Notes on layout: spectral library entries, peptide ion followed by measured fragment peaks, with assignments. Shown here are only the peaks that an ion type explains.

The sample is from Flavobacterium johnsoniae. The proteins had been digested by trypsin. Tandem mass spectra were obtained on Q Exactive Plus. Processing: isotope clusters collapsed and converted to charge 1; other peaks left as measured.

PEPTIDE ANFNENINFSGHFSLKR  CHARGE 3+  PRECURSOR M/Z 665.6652
* 158.093 4 a2
* 169.061 18 b2-17
* 175.119 15 y1
* 186.087 47 b2
* 200.139 7 y3-17^2
* 226.082 4 internal NE-18
* 228.133 6 internal NI
* 234.124 13 internal NF-28
* 244.092 13 internal NE
* 262.118 16 internal NF
* 303.214 4 y2
* 316.128 4 b3-17
* 333.154 5 b3
* 358.135 5 internal NEN
* 391.161 4 internal FNE
* 394.231 4 y6^2
* 416.297 4 y3
* 429.186 3 b4-18
* 430.173 4 b4-17
* 503.331 13 y4
* 505.204 3 internal NFNE
* 576.246 3 b5
* 644.846 2 y11-17^2
* 650.398 20 y5
* 844.478 25 y7
* 931.507 52 y8
* 1078.580 40 y9
* 1174.606 7 y10-18
* 1192.621 100 y10
* 1305.707 35 y11
* 1402.723 5 y12-17
* 1419.748 48 y12
* 1530.778 29 y13-18
* 1548.794 49 y13
* 1645.808 26 y14-17
* 1662.832 60 y14
* 1792.876 18 y15-17
* 1809.903 39 y15
Certainty: near certain, 99%

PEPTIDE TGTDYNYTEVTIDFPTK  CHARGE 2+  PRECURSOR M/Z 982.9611
* 136.076 17 immonium Y
* 147.113 8 y1
* 159.076 13 b2
* 171.112 2 internal PT-28
* 199.071 3 internal TD-18
* 199.107 4 internal PT
* 217.082 4 internal TD
* 230.150 14 y2-18
* 242.114 3 b3-18
* 248.160 6 y2
* 256.094 3 internal GTD-18
* 260.124 5 b3
* 274.103 5 internal GTD
* 278.114 9 internal YN
* 327.202 4 y3-18
* 330.167 3 internal TEV
* 345.213 65 y3
* 357.140 15 b4-18
* 375.151 21 b4
* 393.140 3 internal DYN
* 441.177 4 internal YNY
* 492.280 55 y4
* 510.218 11 a5
* 520.203 10 b5-18
* 538.211 11 b5
* 607.312 36 y5
* 634.249 7 b6-18
* 635.232 25 b6-17
* 652.260 9 b6
* 720.392 14 y6
* 797.311 5 b7-18
* 798.294 13 b7-17
* 815.327 8 b7
* 821.441 46 y7
* 899.343 3 b8-17
* 920.509 27 y8
* 1027.404 3 b9-18
* 1049.551 32 y9
* 1126.467 3 b10-18
* 1132.584 3 y10-18
* 1150.599 100 y10
* 1295.650 5 y11-18
* 1313.661 65 y11
* 1410.690 4 y12-17
* 1427.703 54 y12
* 1590.771 18 y13
* 1705.794 9 y14
Certainty: near certain, 99%